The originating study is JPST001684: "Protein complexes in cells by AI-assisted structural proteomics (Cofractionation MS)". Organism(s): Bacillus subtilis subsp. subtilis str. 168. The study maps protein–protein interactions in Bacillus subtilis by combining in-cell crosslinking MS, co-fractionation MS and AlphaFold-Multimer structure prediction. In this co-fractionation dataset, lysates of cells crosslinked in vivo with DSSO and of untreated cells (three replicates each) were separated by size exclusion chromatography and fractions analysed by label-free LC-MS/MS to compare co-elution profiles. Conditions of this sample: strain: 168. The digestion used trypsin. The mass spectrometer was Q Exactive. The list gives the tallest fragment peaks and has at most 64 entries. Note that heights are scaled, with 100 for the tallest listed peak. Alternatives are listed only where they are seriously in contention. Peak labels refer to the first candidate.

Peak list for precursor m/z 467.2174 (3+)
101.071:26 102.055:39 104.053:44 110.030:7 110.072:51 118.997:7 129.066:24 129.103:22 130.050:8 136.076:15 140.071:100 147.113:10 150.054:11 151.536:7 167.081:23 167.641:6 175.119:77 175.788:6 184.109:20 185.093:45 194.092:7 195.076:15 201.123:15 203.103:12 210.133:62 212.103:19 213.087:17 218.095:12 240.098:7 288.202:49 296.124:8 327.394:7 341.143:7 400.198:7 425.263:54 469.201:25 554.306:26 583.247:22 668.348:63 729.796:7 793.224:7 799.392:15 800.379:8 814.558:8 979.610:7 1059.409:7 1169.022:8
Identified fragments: 101.071 = a1, 102.055 = E immonium, 104.053 = M immonium, 110.072 = H immonium, 175.119 = y1, 212.103 = b2-H2O, 213.087 = b2-NH3, 288.202 = y2, 341.143 = b3-H2O, 400.198 = y6^2, 425.263 = y3, 469.201 = b4-H2O, 554.306 = y4, 583.247 = b5-H2O, 668.348 = y5, 799.392 = y6
ID: QTEQNMNEHLR
Match probability: 0.99
Molecular formula: C55H90N20O21S; Monoisotopic mass: 1398.6310 Da; Explained intensity: 52%; From protein: Probable RNA methyltransferase YabB (yabB, P37543); Position in protein: 131-141; Precursor neutral mass: 1398.630 Da; Order not fixed by the main ion series: Q1-N5